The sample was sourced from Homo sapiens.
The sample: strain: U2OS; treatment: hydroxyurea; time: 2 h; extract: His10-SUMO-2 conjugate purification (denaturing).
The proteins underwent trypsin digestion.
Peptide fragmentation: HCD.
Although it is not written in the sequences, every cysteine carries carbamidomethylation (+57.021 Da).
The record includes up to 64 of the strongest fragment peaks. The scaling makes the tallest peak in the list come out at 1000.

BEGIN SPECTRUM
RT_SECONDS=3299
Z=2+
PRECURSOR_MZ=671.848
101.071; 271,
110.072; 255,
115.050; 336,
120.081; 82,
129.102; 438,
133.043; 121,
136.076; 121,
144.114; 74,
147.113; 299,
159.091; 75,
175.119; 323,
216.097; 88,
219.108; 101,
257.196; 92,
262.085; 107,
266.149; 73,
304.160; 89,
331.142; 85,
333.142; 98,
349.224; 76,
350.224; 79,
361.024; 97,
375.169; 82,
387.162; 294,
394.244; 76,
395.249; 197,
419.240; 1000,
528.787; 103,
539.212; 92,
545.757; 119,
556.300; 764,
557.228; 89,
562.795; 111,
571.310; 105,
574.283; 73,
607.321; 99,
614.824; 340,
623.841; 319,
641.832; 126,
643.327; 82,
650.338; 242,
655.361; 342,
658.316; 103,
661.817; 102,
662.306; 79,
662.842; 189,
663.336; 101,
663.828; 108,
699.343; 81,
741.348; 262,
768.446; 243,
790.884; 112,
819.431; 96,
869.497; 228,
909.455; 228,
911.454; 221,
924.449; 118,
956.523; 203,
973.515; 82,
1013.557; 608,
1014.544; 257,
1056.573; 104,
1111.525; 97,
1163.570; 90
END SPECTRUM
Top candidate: (+43.01)-ASQGSTLVHPFR (confident)
Calculated mass: 1341.6789 Da
Bond coverage: 10 of 11
Organism: Homo sapiens
Observed mass: 1341.681 Da
Peak labels: 101.071 = Imm-Q; 110.072 = Imm-H; 115.050 = b1; 120.081 = Imm-F; 175.119 = y1; 216.097 = internal SQ; 387.162 = b4; 419.240 = y3; 556.300 = y4; 557.228 = b6-H2O; 562.795 = y10-NH3²⁺; 571.310 = y10²⁺; 614.824 = y11²⁺; 655.361 = y5; 662.842 = parent-H2O²⁺; 663.336 = parent-NH3²⁺; 768.446 = y6; 869.497 = y7; 924.449 = b9; 956.523 = y8; 1013.557 = y9